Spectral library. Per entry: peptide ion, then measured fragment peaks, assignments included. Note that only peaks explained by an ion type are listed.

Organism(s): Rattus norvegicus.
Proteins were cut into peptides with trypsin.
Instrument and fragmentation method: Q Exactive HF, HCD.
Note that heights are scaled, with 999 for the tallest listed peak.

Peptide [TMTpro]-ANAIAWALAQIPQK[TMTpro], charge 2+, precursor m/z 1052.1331
157.134:18 int(AI-CO)
159.092:149 immonium W
185.129:43 int(AI)
200.103:42 int(AQ)
226.119:33 int(PQ)
258.124:60 int(AW)
299.172:19 int(NAI)
305.214:197 intact tag
313.187:50 int(LAQ)
329.161:56 int(AWA)
348.257:96 a1
371.208:25 int(IAW)
376.251:249 b1
384.224:23 int(ALAQ)
442.245:41 int(AIAW)
451.320:436 y1
462.300:37 a2
490.295:315 b2
533.337:172 a3
561.332:599 b3
579.379:68 y2
646.421:131 a4
674.416:530 b4
676.432:999 y3
728.427:18 b5-NH3
745.453:588 b5
789.516:90 y4
903.538:58 a6
931.532:148 b6
988.609:20 y6
1002.570:170 b7
1115.653:57 b8
1186.690:42 b9
1187.693:47 b9 isotope
Chance of being right: 99%

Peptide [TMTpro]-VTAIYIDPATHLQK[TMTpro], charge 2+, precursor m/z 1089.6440
136.076:63 immonium Y
239.114:58 int(TH)
251.150:81 int(HL)
305.214:612 intact tag
352.199:59 int(THL)
376.288:542 a1
379.209:105 int(HLQ)
404.283:999 b1
407.204:149 int(PATH)
451.320:570 y1
487.320:85 b2-H2O
505.331:592 b2
520.288:181 int(PATHL)
548.373:524 a3
558.357:198 b3-H2O
561.370:58 y2-H2O
562.352:158 y2-NH3
576.368:992 b3
579.378:499 y2
648.346:80 int(PATHLQ)
661.457:124 a4
689.452:750 b4
692.463:435 y3
824.520:73 a5
829.522:310 y4
852.515:537 b5
930.569:193 y5
965.598:116 b6
1001.607:49 y6
1080.626:422 b7
1098.659:670 y7
1213.685:81 y8
Chance of being right: 99%

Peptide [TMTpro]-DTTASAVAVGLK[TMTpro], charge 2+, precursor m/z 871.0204
305.214:579 intact tag
420.241:459 b1
451.319:999 y1
493.294:63 a2
521.288:182 b2
564.404:81 y2
594.342:65 a3
621.425:462 y3
622.336:256 b3
665.378:86 a4
693.373:217 b4
720.493:265 y4
762.394:139 b5-H2O
780.405:251 b5
791.530:279 y5
823.448:59 a6
833.429:142 b6-H2O
851.442:482 b6
950.511:487 b7
1021.548:322 b8
1048.670:69 y8
1120.611:82 b9
1177.632:73 b10
Chance of being right: 99%